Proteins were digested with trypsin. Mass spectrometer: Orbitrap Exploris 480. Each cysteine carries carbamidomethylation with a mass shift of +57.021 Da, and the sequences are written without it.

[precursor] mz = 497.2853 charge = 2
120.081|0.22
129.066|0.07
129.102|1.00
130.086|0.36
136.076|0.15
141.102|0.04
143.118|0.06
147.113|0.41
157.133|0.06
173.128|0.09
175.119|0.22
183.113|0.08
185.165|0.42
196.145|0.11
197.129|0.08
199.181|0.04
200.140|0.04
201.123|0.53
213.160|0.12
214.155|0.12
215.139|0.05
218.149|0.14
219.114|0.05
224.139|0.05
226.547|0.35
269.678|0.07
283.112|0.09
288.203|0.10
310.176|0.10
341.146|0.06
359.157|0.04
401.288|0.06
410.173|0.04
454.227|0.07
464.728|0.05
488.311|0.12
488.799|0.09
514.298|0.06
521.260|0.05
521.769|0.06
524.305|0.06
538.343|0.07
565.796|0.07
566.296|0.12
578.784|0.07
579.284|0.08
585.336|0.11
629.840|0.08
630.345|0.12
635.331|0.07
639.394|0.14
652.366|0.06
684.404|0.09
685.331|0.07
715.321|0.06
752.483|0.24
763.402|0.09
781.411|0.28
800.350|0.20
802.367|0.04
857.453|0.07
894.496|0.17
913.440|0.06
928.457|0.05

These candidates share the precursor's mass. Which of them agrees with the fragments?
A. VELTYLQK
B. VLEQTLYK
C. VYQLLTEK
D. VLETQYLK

Answer B: VLEQTLYK. Matched b and y ion counts: 3 for A, 7 for B, 2 for C and 5 for D.

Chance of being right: 99%
Matched peaks: 129.102: y1-H2O+; 185.165: a2+; 147.113: y1+; 130.086: y1-NH3+; 781.411: y6+; 894.496: y7+; 136.076: imm Y; 213.160: b2+; 310.176: y2+; 763.402: y6-H2O+; 652.366: y5+; 341.146: int(EQT-H2O); 524.305: y4+; 359.157: int(EQT)